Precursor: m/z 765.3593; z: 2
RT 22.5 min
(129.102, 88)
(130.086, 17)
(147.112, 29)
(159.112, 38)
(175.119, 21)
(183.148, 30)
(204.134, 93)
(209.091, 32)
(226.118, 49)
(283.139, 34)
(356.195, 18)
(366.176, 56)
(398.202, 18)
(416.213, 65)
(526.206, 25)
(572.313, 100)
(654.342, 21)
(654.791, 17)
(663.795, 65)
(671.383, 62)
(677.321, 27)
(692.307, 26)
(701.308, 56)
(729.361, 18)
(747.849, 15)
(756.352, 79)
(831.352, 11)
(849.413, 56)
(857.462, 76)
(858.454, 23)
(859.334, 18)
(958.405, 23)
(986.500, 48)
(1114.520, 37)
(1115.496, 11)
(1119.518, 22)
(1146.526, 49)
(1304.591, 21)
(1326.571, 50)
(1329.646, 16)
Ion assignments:
y1	147.11
y2	204.13
y4	416.21
y5	572.31
y6	671.38
y7	857.46
y8	986.50
y9	1146.53
y11	1304.59
y12^2+	701.31
b2	226.12
b3	283.14
b7	859.33
b8	958.41
b11	1326.57
b11^2+	663.80
b12^2+	692.31
y1-H2O	129.10
y1-NH3	130.09
y4-H2O	398.20
b2-NH3	209.09
b4-H2O	366.18
b5-H2O	526.21
b11-H2O^2+	654.79
parent-H2O^2+	756.35
Interpretation: KN(-nh3)GTC(cam)EWVRPDGK
Confidence in the match: more likely than not
Alternatives: none

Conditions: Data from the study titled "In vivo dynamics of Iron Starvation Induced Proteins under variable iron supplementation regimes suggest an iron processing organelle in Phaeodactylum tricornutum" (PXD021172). Sampled organism(s): Phaeodactylum tricornutum. Sample details: material: cells. The proteins were cleaved with trypsin. Acquired on Q Exactive Plus.